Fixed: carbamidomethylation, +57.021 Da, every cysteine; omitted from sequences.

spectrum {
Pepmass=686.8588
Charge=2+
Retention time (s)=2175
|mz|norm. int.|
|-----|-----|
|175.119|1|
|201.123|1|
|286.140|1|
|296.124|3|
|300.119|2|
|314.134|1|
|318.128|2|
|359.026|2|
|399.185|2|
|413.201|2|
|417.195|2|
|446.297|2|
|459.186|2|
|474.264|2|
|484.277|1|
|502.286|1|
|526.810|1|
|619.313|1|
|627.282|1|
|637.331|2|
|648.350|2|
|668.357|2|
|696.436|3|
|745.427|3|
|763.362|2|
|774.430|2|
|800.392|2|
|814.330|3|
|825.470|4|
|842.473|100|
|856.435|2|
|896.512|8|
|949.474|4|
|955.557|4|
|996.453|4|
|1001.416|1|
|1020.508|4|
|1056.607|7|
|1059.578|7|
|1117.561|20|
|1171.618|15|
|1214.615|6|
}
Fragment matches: a3 = 286.140, b3-H2O = 296.124, b3 = 314.134, y4 = 446.297, b4-H2O = 459.186, y6 = 696.436, b7 = 814.330, y7 = 825.470, y8 = 896.512, b9-H2O = 996.453, y9 = 1059.578
Best match: (fo)-SPTYAEHLSVIK
ID confidence: 0.85
Modified residues: formylation on the N-terminus
Formula: C62H97N15O20
Error: -0.3 ppm
Share of listed intensity explained: 16%
Bond coverage: 6 of 11
From protein: Peroxisomal biogenesis factor 11 (CHLRE_06g263300v5, A0A2K3DMT5)
Residues: 2-13
Taxon: Chlamydomonas reinhardtii
Order not fixed by the main ion series: S1-T3, S9-K12

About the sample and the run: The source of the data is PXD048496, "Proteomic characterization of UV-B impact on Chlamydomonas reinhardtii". Taxonomy: Chlamydomonas reinhardtii. Conditions of this sample: material: cells, membrane-enriched pellet; treatment: UV-B; time: 16 h; medium: High Salt Medium. Protease used: trypsin. Instrument: Q Exactive HF.